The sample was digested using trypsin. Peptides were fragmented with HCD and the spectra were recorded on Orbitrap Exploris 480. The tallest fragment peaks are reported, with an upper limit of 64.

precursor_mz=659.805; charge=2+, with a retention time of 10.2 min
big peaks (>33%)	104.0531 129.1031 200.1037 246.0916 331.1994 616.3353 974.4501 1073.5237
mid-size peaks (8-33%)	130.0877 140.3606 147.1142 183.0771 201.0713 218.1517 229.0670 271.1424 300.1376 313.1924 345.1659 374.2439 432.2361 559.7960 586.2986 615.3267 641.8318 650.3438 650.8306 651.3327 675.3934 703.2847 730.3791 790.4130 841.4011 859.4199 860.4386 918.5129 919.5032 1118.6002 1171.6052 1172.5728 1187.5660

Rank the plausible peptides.
MNVDENPSTPSK
Reliability: confident, 99%
Other candidates: none close

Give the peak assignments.
imm(M) at 104.0531, y1-18 at 129.1031, y1-17 at 130.0877, y1 at 147.1142, b2-17 at 229.0670, b2 at 246.0916, y3-18 at 313.1924, y3 at 331.1994, b3 at 345.1659, y6 at 616.3353, b6 at 703.2847, y7 at 730.3791, y8-18 at 841.4011, y8 at 859.4199, y9 at 974.4501, y10 at 1073.5237, y11 at 1187.5660

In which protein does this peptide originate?
Thioredoxin (trxA, A0A4P6HNJ5, Solidesulfovibrio carbinolicus), residues 56 to 67.

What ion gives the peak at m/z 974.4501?
The identity of the m/z 974.4501 peak is y9: the last 9 residues (DENPSTPSK), charge 1+.

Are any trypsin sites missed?
No.

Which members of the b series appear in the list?
b2, b3 and b6.